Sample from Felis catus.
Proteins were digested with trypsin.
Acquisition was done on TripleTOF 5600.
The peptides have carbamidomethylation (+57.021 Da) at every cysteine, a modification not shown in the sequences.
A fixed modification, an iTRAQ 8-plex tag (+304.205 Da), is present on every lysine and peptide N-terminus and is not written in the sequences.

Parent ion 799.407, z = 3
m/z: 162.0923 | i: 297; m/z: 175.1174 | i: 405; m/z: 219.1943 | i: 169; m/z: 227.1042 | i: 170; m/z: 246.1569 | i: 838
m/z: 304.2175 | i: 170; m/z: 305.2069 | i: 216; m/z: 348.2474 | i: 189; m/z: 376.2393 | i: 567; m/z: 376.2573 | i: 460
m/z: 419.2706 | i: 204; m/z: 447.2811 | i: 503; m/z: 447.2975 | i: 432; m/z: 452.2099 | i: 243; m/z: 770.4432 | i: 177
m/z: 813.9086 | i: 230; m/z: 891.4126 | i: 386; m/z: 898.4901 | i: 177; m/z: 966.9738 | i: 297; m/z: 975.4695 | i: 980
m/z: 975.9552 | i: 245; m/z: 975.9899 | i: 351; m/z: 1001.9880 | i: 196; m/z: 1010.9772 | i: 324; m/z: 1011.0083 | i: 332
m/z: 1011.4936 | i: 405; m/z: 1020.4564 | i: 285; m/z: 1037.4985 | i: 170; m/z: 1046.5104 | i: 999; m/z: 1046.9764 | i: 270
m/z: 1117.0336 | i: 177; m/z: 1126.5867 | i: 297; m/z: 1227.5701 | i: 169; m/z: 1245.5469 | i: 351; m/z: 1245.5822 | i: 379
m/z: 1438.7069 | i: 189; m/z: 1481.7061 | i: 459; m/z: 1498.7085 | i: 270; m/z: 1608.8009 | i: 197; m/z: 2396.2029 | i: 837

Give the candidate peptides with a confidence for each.
1. AAPPEQPRPQEATESAGEAR, probability 0.99

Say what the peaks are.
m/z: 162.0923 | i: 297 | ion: ?; m/z: 175.1174 | i: 405 | ion: y1; m/z: 219.1943 | i: 169 | ion: ?; m/z: 227.1042 | i: 170 | ion: ?; m/z: 246.1569 | i: 838 | ion: y2
m/z: 304.2175 | i: 170 | ion: ?; m/z: 305.2069 | i: 216 | ion: ?; m/z: 348.2474 | i: 189 | ion: ?; m/z: 376.2393 | i: 567 | ion: ?; m/z: 376.2573 | i: 460 | ion: ?
m/z: 419.2706 | i: 204 | ion: ?; m/z: 447.2811 | i: 503 | ion: b2; m/z: 447.2975 | i: 432 | ion: ?; m/z: 452.2099 | i: 243 | ion: int(PPEQ); m/z: 770.4432 | i: 177 | ion: b5
m/z: 813.9086 | i: 230 | ion: y15++; m/z: 891.4126 | i: 386 | ion: y9; m/z: 898.4901 | i: 177 | ion: b6; m/z: 966.9738 | i: 297 | ion: y18-NH3++; m/z: 975.4695 | i: 980 | ion: y18++
m/z: 975.9552 | i: 245 | ion: ?; m/z: 975.9899 | i: 351 | ion: ?; m/z: 1001.9880 | i: 196 | ion: y19-H2O++; m/z: 1010.9772 | i: 324 | ion: y19++; m/z: 1011.0083 | i: 332 | ion: ?
m/z: 1011.4936 | i: 405 | ion: b17++; m/z: 1020.4564 | i: 285 | ion: y10; m/z: 1037.4985 | i: 170 | ion: ?; m/z: 1046.5104 | i: 999 | ion: ?; m/z: 1046.9764 | i: 270 | ion: ?
m/z: 1117.0336 | i: 177 | ion: ?; m/z: 1126.5867 | i: 297 | ion: ?; m/z: 1227.5701 | i: 169 | ion: y12-H2O; m/z: 1245.5469 | i: 351 | ion: ?; m/z: 1245.5822 | i: 379 | ion: y12
m/z: 1438.7069 | i: 189 | ion: ?; m/z: 1481.7061 | i: 459 | ion: y14-NH3; m/z: 1498.7085 | i: 270 | ion: y14; m/z: 1608.8009 | i: 197 | ion: y15-H2O; m/z: 2396.2029 | i: 837 | ion: precursor

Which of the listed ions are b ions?
b2, b5, b6 and b17.